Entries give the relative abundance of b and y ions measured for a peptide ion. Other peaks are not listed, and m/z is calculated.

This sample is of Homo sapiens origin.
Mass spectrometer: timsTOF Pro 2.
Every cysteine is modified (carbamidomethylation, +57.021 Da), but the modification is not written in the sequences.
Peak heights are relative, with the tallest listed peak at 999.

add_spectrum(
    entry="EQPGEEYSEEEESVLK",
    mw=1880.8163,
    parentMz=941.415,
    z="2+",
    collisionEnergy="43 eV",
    productMz=np.array([258.108,260.197,359.265,446.297,575.340,670.268,833.331,833.425,1049.500,1212.563,1341.606]),
    rel_int=np.array([724,814,999,549,490,849,624,490,460,315,385]),
    annotation=["b2+","y2+","y3+","y4+","y5+","b6+","b7+","y7+","y9+","y10+","y11+"]
)

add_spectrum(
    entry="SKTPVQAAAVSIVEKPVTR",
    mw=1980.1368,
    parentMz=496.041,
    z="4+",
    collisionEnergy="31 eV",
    productMz=np.array([216.134,276.167,300.695,317.182,356.703,375.235,414.235,427.740,471.293,472.288,513.303,514.809,564.343,599.861,600.383,635.380,641.362,670.898,712.399,729.425,755.435,784.462,828.494,854.473,941.578,1028.610,1127.678,1198.715]),
    rel_int=np.array([413,550,429,382,165,269,999,418,382,403,364,501,467,436,506,328,196,372,312,837,462,377,630,114,194,759,201,183]),
    annotation=["b2+","y2+","y5++","b3+","b7++","y3+","b4+","b9++","y8++","y4+","b5+","y9++","y10++","y11++","y5+","y12++","b6+","y13++","b7+","y6+","b15++","y15++","y7+","b9+","y8+","y9+","y10+","y11+"]
)

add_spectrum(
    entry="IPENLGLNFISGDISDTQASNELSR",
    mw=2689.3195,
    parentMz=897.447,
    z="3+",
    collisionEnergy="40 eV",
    productMz=np.array([262.151,567.314,618.321,624.335,705.353,737.419,776.390,851.462,904.448,920.440,998.531,1111.615,1120.523,1207.555]),
    rel_int=np.array([992,385,244,651,999,666,481,940,466,437,488,540,451,422]),
    annotation=["y2+","b5+","y5+","b6+","y6+","b7+","y7+","b8+","y8+","y17++","b9+","b10+","y10+","y11+"]
)

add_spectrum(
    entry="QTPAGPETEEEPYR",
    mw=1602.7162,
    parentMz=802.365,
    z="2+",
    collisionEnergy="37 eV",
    productMz=np.array([327.166,435.235,455.225,552.278,564.278,681.320,782.368,822.363,923.411,1052.453,1149.506,1206.527,1277.564]),
    rel_int=np.array([679,999,797,986,856,823,424,640,405,561,633,411,287]),
    annotation=["b3+","y3+","b5+","b6+","y4+","b7+","b8+","y6+","y7+","y8+","y9+","y10+","y11+"]
)

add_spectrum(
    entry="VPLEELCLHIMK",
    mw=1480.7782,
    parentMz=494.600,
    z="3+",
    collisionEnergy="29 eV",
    productMz=np.array([278.153,310.213,391.237,528.296,546.281,586.794,641.380,643.336,681.382,691.862,801.411,914.495,1043.538]),
    rel_int=np.array([888,748,517,473,290,999,676,835,439,767,666,439,362]),
    annotation=["y2+","b3+","y3+","y4+","b9++","y9++","y5+","y10++","b6+","y11++","y6+","y7+","y8+"]
)